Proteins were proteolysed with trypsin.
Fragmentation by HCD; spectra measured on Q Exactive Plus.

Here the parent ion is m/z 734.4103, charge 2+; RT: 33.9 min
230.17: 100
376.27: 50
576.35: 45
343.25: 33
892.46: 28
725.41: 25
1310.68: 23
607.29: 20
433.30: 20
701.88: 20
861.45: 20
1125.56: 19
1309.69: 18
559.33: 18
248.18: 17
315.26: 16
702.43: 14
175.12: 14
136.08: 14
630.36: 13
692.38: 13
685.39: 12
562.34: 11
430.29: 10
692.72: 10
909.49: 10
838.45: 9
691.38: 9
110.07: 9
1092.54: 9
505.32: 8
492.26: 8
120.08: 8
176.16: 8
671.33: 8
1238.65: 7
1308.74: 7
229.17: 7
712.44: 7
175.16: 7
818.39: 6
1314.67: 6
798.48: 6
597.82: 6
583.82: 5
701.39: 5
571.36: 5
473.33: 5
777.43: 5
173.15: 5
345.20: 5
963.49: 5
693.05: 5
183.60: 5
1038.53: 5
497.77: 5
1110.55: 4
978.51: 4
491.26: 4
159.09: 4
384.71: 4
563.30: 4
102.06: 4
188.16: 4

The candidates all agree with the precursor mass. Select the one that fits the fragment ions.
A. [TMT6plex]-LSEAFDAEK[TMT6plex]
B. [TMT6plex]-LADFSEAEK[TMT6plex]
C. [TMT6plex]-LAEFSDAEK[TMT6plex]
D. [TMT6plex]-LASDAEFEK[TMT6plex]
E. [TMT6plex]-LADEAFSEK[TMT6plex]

[TMT6plex]-LSEAFDAEK[TMT6plex], choice A. b and y ions with a match: 16 for A, 8 for B, 10 for C, 6 for D and 6 for E.

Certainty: 0.99
Fragment matches: 102.06 = immonium E, 120.08 = immonium F, 230.17 = intact tag, 315.26 = a(1), 343.25 = b(1), 376.27 = y(1), 430.29 = b(2), 505.32 = y(2), 559.33 = b(3), 576.35 = y(3), 630.36 = b(4), 691.38 = y(4), 725.41 = precursor-H2O²⁺, 777.43 = b(5), 838.45 = y(5), 892.46 = b(6), 909.49 = y(6), 963.49 = b(7), 1038.53 = y(7), 1092.54 = b(8), 1125.56 = y(8)